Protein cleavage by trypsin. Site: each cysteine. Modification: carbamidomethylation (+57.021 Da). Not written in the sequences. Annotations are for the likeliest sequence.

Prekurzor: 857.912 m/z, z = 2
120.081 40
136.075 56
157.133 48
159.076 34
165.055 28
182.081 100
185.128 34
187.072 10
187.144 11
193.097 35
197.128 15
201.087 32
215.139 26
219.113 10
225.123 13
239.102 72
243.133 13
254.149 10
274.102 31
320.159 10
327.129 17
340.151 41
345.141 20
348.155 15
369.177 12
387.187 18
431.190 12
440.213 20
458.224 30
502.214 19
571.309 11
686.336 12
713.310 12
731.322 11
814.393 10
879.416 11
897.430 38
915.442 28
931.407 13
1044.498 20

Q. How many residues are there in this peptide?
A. The peptide has 16 residues.

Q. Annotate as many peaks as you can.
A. 182.081 y1, 239.102 y2, 340.151 y3, 185.128 b2, 458.224 b5, 571.309 b6, 686.336 b7, 814.393 b8, 915.442 b9, 254.149 b3-H2O, 440.213 b5-H2O, 897.430 b9-H2O, 1044.498 b10-H2O, 157.133 a2, 159.076 internal TG, 187.072 internal GE, 187.144 internal LT-CO, 197.128 internal LT-H2O, 201.087 internal AE, 215.139 internal LT, 219.113 internal FA, 225.123 internal EL-H2O, 243.133 internal EL, 274.102 internal SGE, 320.159 internal TFA, 327.129 internal DQT-H2O, 345.141 internal DQT, 348.155 internal FAE, 387.187 internal LSGE, 120.081 immonium F, 136.075 immonium Y

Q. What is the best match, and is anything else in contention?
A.
1) ALSGELDQTFAELTGY (confident, 99%)

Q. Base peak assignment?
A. At m/z 182.081 the ion is y1, which denotes the last residue (Y), charge 1+.

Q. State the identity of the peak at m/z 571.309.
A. m/z 571.309 = b6; the first 6 residues (ALSGEL), charge 1+.

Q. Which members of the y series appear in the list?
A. y1, y2 and y3.

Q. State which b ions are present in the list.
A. b2, b5, b6, b7, b8 and b9.